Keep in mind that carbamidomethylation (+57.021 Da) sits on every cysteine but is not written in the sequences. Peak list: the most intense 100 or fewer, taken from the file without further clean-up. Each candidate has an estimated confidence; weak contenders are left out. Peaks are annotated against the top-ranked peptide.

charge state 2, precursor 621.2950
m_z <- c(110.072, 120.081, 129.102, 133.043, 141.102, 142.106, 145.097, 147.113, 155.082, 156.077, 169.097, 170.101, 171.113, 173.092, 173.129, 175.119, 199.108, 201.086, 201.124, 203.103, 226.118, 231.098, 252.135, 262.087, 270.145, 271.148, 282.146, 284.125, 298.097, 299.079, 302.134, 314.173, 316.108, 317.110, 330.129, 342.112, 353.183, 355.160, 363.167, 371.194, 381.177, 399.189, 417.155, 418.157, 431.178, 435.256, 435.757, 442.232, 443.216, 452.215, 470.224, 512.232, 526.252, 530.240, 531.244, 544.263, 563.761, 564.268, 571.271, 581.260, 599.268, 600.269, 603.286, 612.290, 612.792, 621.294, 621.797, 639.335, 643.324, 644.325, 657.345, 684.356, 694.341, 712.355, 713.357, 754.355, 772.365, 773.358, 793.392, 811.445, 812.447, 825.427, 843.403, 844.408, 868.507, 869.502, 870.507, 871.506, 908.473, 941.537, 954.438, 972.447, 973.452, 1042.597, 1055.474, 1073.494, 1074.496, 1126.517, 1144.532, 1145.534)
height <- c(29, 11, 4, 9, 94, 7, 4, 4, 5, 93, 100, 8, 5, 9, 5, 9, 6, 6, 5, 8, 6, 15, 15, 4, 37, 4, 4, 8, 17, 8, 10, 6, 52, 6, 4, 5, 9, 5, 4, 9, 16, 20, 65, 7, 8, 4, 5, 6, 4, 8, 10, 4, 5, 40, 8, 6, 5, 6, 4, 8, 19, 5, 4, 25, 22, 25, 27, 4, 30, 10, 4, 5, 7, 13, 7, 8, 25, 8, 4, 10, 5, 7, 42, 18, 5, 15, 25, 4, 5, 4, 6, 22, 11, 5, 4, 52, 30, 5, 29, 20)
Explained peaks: y1 156.077, y2 316.108, y3 417.155, y4 530.240, y5 643.324, y6 772.365, y7 843.403, y8 972.447, y9 1073.494, y10 1144.532, b2 169.097, b3 270.145, b4 399.189, b5 470.224, b6 599.268, b7 712.355, y2-H2O 298.097, y4-H2O 512.232, y6-H2O 754.355, y8-H2O 954.438, y9-H2O 1055.474, y10-H2O 1126.517, y10-H2O++ 563.761, b3-H2O 252.135, b4-H2O 381.177, b5-H2O 452.215, b6-H2O 581.260, b7-H2O 694.341, b9-H2O 908.473, a2 141.102, a4 371.194, a5 442.232, a6 571.271, a7 684.356, prec-H2O++ 612.290, prec++ 621.294, int(AT-CO) 145.097, int(AT-H2O) 155.082, int(AT) 173.092, int(EA) 201.086, int(TE-CO) 203.103, int(TE) 231.098, int(TC) 262.087, int(ATE-H2O) 284.125, int(ATE) 302.134, int(AEL) 314.173, int(EAE) 330.129, int(TEAE) 431.178, int(EAEL) 443.216, Imm-H 110.072, Imm-C(cam) 133.043, a2 isotope 142.106, b2 isotope 170.101, b3 isotope 271.148, y2 isotope 317.110, y3 isotope 418.157, y4 isotope 531.244, y10-H2O++ isotope 564.268, b6 isotope 600.269, prec-H2O++ isotope 612.792, prec++ isotope 621.797, y5 isotope 644.325, b7 isotope 713.357, y7 isotope 844.408, y8 isotope 973.452, y9 isotope 1074.496, y10 isotope 1145.534
Proposed peptides:
#1 PATEAELLTCH (0.99)
PTMs: only the fixed ones
Calculated mass: 1240.5758 Da
Precursor mass error: -0.3 ppm
Protein: Protein deacetylase HDAC6 (HDAC6, Q9UBN7)
Organism: Homo sapiens
Neutral mass: 1240.575 Da
Residues the ladder does not order: none

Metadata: The sample comes from Homo sapiens. Sample conditions: method: Q Exactive, LC-MS/MS. MS2 fragmentation method: HCD.